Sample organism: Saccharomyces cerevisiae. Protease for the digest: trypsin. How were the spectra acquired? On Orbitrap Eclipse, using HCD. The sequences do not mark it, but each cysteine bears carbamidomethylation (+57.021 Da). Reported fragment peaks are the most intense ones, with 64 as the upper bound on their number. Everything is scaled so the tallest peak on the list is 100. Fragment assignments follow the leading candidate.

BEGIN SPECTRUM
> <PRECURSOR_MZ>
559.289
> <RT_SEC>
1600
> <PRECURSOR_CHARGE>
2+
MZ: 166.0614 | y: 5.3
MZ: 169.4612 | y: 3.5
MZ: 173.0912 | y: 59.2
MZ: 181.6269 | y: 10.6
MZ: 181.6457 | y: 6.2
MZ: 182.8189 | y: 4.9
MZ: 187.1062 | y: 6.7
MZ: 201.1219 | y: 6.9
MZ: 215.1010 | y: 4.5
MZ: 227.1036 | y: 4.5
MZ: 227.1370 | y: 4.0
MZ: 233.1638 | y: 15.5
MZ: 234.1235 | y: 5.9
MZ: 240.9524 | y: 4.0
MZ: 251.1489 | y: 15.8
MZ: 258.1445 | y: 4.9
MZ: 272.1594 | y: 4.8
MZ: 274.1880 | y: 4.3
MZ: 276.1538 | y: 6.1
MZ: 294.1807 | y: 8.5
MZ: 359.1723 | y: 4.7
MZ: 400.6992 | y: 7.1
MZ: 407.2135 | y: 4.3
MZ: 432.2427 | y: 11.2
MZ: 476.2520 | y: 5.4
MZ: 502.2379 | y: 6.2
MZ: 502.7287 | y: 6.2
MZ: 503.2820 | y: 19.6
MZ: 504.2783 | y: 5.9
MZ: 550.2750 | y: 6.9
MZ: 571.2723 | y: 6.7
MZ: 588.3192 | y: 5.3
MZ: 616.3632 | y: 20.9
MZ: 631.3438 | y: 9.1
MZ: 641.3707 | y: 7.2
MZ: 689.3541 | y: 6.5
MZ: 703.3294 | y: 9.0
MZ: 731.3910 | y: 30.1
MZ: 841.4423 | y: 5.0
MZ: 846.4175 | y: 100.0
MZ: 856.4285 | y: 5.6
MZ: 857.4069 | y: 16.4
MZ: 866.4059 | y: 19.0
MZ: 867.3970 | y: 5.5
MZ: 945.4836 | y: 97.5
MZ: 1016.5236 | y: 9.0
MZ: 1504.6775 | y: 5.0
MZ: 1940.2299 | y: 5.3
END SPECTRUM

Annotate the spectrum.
[(173.0912, "b2+"), (187.1062, "internal VD-CO"), (215.1010, "internal VD"), (258.1445, "y2-H2O+"), (272.1594, "b3+"), (276.1538, "y2+"), (432.2427, "y4+"), (503.2820, "y5+"), (616.3632, "y6+"), (731.3910, "y7+"), (846.4175, "y8+"), (945.4836, "y9+"), (1016.5236, "y10+")]

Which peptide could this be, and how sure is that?
TAVDDLAGVEK
Conf.: confident, 99%

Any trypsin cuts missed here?
No, none.

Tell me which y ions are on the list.
y2, y4, y5, y6, y7, y8, y9 and y10.